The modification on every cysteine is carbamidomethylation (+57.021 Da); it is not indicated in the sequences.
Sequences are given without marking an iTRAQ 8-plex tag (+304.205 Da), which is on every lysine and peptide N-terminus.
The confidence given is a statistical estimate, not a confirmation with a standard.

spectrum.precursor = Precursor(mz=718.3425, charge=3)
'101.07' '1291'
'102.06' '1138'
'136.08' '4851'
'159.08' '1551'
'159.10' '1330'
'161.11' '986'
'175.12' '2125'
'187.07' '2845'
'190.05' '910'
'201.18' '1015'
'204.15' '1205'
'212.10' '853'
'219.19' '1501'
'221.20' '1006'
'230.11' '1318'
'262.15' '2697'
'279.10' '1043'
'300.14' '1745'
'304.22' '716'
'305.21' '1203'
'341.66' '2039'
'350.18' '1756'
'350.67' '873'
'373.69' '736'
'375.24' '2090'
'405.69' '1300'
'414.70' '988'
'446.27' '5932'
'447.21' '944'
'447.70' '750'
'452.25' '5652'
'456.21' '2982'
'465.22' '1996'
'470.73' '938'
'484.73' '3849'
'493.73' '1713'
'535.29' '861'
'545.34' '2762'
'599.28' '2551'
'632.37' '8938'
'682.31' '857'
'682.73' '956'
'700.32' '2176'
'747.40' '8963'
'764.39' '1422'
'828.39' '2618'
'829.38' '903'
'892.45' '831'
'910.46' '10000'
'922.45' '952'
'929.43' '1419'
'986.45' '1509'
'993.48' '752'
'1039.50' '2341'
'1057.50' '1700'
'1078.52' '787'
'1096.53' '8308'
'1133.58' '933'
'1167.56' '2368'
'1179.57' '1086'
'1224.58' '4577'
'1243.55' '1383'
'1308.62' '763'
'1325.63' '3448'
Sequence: M[Oxidation]M[Oxidation]TQTGAGEYDSVALSR 99%
Modified residues: oxidation on M1 and oxidation on M2; Molecular formula: C81[13C]7H145N24[15N]O33S2; Error: -1.2 ppm; Matched intensity: 74%; Protein's organism: Phaeodactylum tricornutum; Measured neutral mass: 2152.006 Da
Matched peaks:
| m/z | ion |
|---|---|
| 101.07 | imm. Q |
| 102.06 | imm. E |
| 136.08 | imm. Y |
| 159.08 | internal TG |
| 175.12 | y1+ |
| 187.07 | internal GE |
| 212.10 | internal TQ-H2O |
| 230.11 | internal TQ |
| 262.15 | y2+ |
| 279.10 | internal YD |
| 305.21 | whole tag |
| 375.24 | y3+ |
| 446.27 | y4+ |
| 452.25 | b1+ |
| 535.29 | b2-CH4SO+ |
| 545.34 | y5+ |
| 599.28 | b2+ |
| 632.37 | y6+ |
| 700.32 | b3+ |
| 747.40 | y7+ |
| 764.39 | b4-CH4SO+ |
| 828.39 | b4+ |
| 892.45 | y8-H2O+ |
| 910.46 | y8+ |
| 929.43 | b5+ |
| 986.45 | b6+ |
| 1039.50 | y9+ |
| 1057.50 | b7+ |
| 1078.52 | y10-H2O+ |
| 1096.53 | y10+ |
| 1167.56 | y11+ |
| 1179.57 | b9-CH4SO+ |
| 1224.58 | y12+ |
| 1243.55 | b9+ |
| 1308.62 | y13-NH3+ |
| 1325.63 | y13+ |

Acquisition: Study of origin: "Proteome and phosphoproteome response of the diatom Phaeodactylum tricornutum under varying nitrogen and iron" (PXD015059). The sample is from Phaeodactylum tricornutum. The sample was digested using trypsin. The mass spectrometer used for acquisition was LTQ Orbitrap Velos.